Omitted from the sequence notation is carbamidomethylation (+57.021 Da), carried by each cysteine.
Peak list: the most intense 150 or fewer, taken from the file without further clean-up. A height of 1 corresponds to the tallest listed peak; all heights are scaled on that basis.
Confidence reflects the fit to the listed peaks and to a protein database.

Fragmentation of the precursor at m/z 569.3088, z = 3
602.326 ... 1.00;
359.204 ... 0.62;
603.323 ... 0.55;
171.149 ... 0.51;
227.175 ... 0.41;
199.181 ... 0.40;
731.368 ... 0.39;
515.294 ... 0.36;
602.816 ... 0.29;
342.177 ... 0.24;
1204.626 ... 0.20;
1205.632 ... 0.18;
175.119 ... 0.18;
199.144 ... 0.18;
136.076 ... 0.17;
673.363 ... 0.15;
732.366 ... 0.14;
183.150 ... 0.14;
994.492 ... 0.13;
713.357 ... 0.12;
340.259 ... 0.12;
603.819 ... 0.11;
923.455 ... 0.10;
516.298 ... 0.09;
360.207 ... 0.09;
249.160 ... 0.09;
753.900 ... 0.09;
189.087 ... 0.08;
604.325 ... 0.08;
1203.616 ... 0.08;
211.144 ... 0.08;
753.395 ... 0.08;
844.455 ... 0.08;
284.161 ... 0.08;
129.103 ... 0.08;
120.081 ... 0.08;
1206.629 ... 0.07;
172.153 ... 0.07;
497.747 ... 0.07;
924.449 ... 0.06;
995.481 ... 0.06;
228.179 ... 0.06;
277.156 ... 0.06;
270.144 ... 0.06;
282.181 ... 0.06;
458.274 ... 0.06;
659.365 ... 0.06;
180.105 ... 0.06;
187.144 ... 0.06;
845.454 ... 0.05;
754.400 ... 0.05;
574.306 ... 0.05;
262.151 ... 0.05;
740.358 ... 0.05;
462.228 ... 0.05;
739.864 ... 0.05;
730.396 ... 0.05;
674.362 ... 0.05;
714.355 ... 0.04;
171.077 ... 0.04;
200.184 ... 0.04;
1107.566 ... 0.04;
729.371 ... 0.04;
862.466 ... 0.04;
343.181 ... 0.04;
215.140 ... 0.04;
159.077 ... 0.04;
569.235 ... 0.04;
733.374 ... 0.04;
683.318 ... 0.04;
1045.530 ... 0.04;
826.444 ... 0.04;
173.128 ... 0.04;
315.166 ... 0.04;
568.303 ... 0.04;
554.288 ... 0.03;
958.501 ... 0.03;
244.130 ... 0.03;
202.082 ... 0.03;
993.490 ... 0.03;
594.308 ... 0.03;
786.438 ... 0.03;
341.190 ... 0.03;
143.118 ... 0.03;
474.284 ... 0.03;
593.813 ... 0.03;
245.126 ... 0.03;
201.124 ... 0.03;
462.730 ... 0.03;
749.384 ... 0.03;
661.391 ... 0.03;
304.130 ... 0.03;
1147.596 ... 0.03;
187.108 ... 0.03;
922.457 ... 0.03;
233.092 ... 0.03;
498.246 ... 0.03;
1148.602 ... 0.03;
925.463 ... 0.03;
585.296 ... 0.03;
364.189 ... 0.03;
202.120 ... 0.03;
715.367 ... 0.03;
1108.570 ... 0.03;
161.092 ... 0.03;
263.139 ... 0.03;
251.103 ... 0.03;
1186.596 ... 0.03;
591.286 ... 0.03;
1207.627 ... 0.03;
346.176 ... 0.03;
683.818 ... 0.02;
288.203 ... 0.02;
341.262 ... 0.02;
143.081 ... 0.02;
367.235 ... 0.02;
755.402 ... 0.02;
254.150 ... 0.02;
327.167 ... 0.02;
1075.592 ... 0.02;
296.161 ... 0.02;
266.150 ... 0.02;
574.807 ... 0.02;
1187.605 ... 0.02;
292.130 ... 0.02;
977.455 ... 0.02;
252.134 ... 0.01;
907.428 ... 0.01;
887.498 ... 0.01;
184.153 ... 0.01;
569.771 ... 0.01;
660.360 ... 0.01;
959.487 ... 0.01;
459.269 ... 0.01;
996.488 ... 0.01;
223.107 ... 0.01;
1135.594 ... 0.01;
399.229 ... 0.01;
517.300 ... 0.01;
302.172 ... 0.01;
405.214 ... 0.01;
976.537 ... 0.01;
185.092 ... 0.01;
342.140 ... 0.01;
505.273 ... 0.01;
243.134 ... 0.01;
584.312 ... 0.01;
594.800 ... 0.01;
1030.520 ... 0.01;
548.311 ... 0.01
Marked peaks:
136.08  Y immonium
159.08  int SA
175.12  y1
180.11  y3^2
185.09  int PS
199.18  a2
200.18  a2 M+1
202.08  int SN
215.14  int LQ(deam)-CO
223.11  int YS-CO
227.18  b2
228.18  b2 M+1
233.09  int YS-H2O
243.13  int LQ(deam)
244.13  int SGV
245.13  y2-NH3
249.16  int IY-CO
251.10  int YS
254.15  int GVP
262.15  y2
266.15  int VPS-H2O
277.16  int IY
284.16  int VPS
315.17  int SNL
340.26  b3
341.19  y3-H2O
341.26  b3 M+1
342.18  y3-NH3
343.18  y3-NH3 M+1
346.18  int IYS-H2O
359.20  y3
360.21  y3 M+1
364.19  int IYS
458.27  y4
515.29  y5
516.30  y5 M+1
517.30  y5 M+2
584.31  y6-H2O
585.30  y6-NH3
602.33  y6
661.39  b6
713.36  y7-H2O
714.36  y7-H2O M+1
731.37  y7
732.37  y7 M+1
733.37  y7 M+2
826.44  y8-H2O
844.46  y8
845.45  y8 M+1
862.47  b8
958.50  y9
1045.53  y10
Putative peptide: LLIYSASNLQ(deam)SGVPSR
Match confidence: secure
Could also be: none found
Modifications: deamidation on Q10 | Formula: C75H124N20O25 | Calculated mass: 1704.9046 Da | Precursor error: -0.0 ppm | Matched intensity: 51% | Bond coverage: 12 of 15 | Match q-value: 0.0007 | From protein: Probable non-functional immunoglobulinn kappa variable 1-37 (IGKV1-37, A0A075B6S9) | Protein positions: 68-83 | Measured neutral mass: 1704.905 Da | Order not shown by the fragments: Y4-A6

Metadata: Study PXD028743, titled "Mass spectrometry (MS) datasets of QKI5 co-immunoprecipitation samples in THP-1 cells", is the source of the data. In terms of species, the sample is from Homo sapiens. Conditions of this sample: strain: THP-1; material: nuclear lysate; treatment: anti-QKI5 immunoprecipitation. Proteolysis was carried out with trypsin. Acquired on Q Exactive with HCD.